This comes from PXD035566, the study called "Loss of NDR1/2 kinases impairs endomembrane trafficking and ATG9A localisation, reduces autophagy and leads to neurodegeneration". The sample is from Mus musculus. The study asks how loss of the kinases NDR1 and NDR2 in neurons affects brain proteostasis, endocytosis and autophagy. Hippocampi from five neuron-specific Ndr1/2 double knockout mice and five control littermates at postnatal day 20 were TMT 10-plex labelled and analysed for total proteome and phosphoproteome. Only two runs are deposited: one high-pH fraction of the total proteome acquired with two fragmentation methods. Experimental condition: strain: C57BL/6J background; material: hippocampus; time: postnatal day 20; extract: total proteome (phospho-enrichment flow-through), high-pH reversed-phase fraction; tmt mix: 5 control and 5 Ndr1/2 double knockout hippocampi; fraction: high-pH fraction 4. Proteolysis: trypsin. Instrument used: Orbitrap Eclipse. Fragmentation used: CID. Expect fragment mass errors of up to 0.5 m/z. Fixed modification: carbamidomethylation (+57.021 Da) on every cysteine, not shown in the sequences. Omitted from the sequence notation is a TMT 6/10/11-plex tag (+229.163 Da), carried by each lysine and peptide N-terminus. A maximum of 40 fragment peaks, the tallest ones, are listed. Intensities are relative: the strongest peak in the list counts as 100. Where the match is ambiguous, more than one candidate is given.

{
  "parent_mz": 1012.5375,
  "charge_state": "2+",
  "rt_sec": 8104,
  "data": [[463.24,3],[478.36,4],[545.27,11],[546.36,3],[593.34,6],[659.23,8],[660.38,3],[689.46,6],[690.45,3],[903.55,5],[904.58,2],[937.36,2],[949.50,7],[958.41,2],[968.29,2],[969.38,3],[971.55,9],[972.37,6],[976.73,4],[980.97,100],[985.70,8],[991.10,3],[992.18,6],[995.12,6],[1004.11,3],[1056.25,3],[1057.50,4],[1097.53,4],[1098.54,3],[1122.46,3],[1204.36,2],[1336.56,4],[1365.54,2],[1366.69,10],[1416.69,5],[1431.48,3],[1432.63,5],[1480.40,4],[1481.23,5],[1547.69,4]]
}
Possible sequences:
- VQSDGQIVFIDDW[Trp->Kynurenin]IR (25%)
Ions assigned: y3 (478.36), y4 (593.34), b4 (659.23), b4 M+1 (660.38)